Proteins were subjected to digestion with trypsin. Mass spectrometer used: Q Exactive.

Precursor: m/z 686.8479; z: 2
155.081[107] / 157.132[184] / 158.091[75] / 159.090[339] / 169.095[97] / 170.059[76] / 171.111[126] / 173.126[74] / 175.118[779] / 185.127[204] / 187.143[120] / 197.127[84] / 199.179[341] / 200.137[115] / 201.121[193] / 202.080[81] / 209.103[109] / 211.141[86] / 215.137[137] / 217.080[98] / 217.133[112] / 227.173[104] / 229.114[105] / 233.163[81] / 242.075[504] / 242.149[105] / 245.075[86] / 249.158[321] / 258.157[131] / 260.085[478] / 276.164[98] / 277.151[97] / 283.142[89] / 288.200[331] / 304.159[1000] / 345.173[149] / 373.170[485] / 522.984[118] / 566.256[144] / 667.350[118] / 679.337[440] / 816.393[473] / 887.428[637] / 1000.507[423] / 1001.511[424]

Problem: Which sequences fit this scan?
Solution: {"DSGLIAHLFDER": 0.99}

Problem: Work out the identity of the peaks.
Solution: y1+ (175.118), y2+ (304.159), y4+ (566.256), y5+ (679.337), y6+ (816.393), y7+ (887.428), y8+ (1000.507), b3+ (260.085), b4+ (373.170), y1-NH3+ (158.091), b3-H2O+ (242.075), a4+ (345.173), internal IA-CO (157.132), internal GL (171.111), internal IA (185.127), internal LI-CO (199.179), internal AH (209.103), internal DE-CO (217.080), internal LI (227.173), internal DE (245.075), y8+ 13C (1001.511)